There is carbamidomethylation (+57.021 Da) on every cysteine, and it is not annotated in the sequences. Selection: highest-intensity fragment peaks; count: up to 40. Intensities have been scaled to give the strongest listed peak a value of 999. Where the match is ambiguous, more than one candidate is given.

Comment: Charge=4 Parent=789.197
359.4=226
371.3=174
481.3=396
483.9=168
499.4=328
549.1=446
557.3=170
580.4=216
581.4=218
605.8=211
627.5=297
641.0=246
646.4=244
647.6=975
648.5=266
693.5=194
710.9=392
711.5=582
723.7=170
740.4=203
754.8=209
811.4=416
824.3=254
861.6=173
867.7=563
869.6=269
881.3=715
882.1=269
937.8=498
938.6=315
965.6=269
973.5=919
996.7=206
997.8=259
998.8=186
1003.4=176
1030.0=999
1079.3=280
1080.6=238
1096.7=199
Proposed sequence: NQQKQLEQVIAINLLPSRDTQYLSLIK (0.99)
Measured neutral mass: 3152.759 Da; Order not shown by the fragments: N1-Q3, P16-R18, T20-Y22, L23-I26
Fragment assignments:
- 371.3: b3
- 481.3: b4-18
- 499.4: b4
- 549.1: b9(2+)
- 605.8: b10(2+)
- 627.5: b5
- 641.0: b11(2+)
- 710.9: y12(2+)
- 740.4: b6
- 754.8: b13(2+)
- 811.4: b14(2+)
- 824.3: y14(2+)
- 861.6: b22(3+)
- 867.7: b15(2+)
- 869.6: b7
- 881.3: y15(2+)
- 937.8: y16(2+)
- 965.6: y8
- 973.5: y17(2+)
- 1003.4: b26(3+)
- 1030.0: y18(2+)
- 1079.3: y19(2+)
- 1080.6: y9
- 1096.7: b9

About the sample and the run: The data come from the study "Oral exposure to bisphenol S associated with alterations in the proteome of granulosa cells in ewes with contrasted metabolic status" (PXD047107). The material is from Ovis aries. Experimental condition: strain: Ile-de-France; material: granulosa cells from preovulatory follicles; fraction: gel band 3. For digestion, trypsin was used. The instrument was LTQ Orbitrap Velos. Fragment tolerance: 0.5 m/z.